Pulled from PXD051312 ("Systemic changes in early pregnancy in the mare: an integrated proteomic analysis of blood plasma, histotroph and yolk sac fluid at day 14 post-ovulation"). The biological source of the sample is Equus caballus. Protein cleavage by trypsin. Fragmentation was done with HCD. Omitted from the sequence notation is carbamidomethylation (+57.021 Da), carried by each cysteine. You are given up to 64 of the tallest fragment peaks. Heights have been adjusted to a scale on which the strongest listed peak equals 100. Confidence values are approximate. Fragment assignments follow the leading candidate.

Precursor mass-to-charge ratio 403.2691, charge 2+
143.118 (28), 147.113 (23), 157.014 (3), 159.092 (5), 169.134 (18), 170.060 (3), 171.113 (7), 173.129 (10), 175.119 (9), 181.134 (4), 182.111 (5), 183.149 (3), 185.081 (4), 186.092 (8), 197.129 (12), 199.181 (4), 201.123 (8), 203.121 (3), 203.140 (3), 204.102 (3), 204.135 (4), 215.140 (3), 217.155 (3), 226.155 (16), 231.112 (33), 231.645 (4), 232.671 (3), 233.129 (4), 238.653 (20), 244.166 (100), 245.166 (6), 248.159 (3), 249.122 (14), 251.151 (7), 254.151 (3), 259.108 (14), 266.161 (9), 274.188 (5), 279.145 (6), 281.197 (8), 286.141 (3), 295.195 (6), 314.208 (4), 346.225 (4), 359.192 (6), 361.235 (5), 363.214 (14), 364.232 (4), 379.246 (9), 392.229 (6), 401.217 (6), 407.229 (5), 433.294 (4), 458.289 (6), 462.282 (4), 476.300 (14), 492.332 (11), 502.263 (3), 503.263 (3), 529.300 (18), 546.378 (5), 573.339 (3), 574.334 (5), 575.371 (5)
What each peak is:
217.16 y2
266.16 b2
295.20 b5^2+
314.21 y3
361.24 b3-H2O
379.25 b3
492.33 b4
Candidate: KHLIPVV
Estimated confidence: 40%
Other contenders: none found